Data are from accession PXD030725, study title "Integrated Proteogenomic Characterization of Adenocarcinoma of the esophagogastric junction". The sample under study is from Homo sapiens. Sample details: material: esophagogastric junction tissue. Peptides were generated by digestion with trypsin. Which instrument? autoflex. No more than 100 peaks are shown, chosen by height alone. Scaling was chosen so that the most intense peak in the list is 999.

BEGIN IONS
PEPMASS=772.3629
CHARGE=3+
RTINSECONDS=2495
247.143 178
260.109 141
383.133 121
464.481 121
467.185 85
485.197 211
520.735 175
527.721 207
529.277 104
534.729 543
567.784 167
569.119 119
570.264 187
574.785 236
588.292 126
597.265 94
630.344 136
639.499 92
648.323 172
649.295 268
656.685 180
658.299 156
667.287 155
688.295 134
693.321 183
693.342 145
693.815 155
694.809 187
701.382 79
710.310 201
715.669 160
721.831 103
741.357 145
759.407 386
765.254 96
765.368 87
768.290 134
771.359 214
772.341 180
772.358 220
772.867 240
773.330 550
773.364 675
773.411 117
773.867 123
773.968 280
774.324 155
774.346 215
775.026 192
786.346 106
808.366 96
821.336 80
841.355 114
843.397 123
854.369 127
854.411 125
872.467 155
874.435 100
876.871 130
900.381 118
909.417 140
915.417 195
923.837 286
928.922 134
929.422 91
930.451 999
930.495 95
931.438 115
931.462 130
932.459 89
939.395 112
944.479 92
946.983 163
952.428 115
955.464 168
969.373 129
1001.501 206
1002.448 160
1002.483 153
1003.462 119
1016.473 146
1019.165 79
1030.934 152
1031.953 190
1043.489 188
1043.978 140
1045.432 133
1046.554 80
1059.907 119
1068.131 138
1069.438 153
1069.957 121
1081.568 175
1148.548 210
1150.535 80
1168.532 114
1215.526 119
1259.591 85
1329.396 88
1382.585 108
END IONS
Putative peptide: ENIDTSHGDVVFAGDGIEGSPAK (probable, 90%)
Elemental formula: C98H151N27O38 | Calculated monoisotopic mass: 2314.0713 Da | Intensity explained: 24% | Protein: Galactoside alpha-(1,2)-fucosyltransferase 2 (FUT2, Q10981) | Location: 251-273 | Organism: Homo sapiens
Peak identities:
y6: 588.292
y7: 701.382
y10: 930.451
y11: 1001.501
y12: 1148.548
y12 2+: 574.785
b8: 854.369
b9: 969.373
b9 2+: 485.197
b10 2+: 534.729
b13 2+: 693.321
b14 2+: 721.831
b18 2+: 928.922
b12-NH3 2+: 649.295
parent 3+: 772.358
b18 2+ isotope: 929.422
y10 isotope: 931.462
y10 2nd isotope: 932.459